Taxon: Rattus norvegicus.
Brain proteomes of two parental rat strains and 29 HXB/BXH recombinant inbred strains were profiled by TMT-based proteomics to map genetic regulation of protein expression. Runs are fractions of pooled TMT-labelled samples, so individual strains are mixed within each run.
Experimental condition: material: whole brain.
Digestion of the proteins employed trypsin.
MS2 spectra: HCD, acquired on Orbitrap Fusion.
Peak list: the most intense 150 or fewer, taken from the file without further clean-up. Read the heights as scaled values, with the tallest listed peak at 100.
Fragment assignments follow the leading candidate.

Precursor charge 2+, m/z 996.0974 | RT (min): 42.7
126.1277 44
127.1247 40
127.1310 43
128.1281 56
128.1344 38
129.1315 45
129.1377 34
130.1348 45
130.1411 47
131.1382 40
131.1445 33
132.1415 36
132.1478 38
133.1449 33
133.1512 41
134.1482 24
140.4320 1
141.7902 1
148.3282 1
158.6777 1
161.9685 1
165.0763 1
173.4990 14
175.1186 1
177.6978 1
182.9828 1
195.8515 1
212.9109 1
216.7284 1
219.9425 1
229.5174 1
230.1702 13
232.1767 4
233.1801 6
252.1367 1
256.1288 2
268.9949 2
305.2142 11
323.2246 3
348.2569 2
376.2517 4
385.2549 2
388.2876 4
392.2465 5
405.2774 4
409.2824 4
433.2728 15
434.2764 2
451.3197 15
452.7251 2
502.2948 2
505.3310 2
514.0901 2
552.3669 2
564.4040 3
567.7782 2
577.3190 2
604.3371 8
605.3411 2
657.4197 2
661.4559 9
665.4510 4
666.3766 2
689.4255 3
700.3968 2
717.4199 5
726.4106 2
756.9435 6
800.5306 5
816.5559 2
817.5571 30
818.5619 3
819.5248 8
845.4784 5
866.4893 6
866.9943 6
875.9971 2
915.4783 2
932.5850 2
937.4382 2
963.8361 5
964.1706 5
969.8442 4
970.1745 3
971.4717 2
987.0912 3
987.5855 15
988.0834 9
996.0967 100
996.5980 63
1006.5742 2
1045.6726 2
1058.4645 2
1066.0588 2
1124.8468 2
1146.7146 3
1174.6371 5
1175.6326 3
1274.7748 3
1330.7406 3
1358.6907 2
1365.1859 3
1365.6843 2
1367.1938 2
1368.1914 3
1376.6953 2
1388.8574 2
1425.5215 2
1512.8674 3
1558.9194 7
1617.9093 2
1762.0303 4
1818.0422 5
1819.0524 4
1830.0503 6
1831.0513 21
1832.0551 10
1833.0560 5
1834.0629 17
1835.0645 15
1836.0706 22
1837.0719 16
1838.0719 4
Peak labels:
  126.1277 reporter ion
  127.1247 reporter ion
  127.1310 reporter ion
  128.1281 reporter ion
  128.1344 reporter ion
  129.1315 reporter ion
  129.1377 reporter ion
  130.1348 reporter ion
  130.1411 reporter ion
  131.1382 reporter ion
  131.1445 reporter ion
  132.1415 reporter ion
  132.1478 reporter ion
  133.1449 reporter ion
  133.1512 reporter ion
  134.1482 reporter ion
  305.2142 intact tag
  405.2774 a1
  433.2728 b1
  434.2764 b1 13C
  451.3197 y1
  564.4040 y2
  604.3371 b3
  605.3411 b3 13C
  661.4559 y3
  689.4255 a4
  700.3968 b4-17
  717.4199 b4
  800.5306 y4-17
  817.5571 y4
  818.5619 y4 13C
  845.4784 b5
  932.5850 y5
  987.0912 prec-18^2+
  987.5855 prec-17^2+
  988.0834 prec-17^2+ 13C
  996.0967 prec^2+
  996.5980 prec^2+ 13C
  1045.6726 y6
  1146.7146 y7
  1174.6371 b8
  1175.6326 b8 13C
  1274.7748 y8
  1330.7406 b9
  1558.9194 y11
Candidate peptides:
#1 [TMTpro]-QGNIQTLDRPIK[TMTpro], 0.99
Explained intensity: 76%; Neutral mass: 1990.180 Da; Order not shown by the fragments: G2-N3